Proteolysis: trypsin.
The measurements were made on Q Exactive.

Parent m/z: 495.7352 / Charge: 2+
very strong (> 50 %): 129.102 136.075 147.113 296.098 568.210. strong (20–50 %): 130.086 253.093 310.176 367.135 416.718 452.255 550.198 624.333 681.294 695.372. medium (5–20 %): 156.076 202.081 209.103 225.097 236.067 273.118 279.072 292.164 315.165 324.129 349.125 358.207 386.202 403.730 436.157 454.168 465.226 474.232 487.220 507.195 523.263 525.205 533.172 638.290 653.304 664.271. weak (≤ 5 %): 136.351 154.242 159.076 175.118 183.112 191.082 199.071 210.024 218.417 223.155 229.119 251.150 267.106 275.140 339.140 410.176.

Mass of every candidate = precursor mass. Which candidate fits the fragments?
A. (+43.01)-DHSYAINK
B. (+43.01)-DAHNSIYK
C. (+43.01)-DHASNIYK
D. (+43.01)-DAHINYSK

(+43.01)-DHASNIYK, labeled C. Totals of matched b and y ions: 4 for A, 7 for B, 10 for C and 4 for D.

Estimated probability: 90%
Assignments: {"136.075": "imm. Y", "568.210": "b5", "147.113": "y1", "129.102": "y1-H2O", "296.098": "b2", "310.176": "y2", "550.198": "b5-H2O", "130.086": "y1-NH3", "695.372": "y6", "681.294": "b6", "367.135": "b3", "416.718": "y7^2", "624.333": "y5", "454.168": "b4", "273.118": "int(ASN)", "664.271": "b6-NH3", "386.202": "int(ASNI)", "349.125": "b3-H2O", "653.304": "a6", "209.103": "int(HA)", "202.081": "int(SN)", "292.164": "y2-H2O", "315.165": "int(SNI)", "487.220": "parent-NH3^2", "436.157": "b4-H2O", "410.176": "int(HASN)", "339.140": "a3", "159.076": "int(AS)"}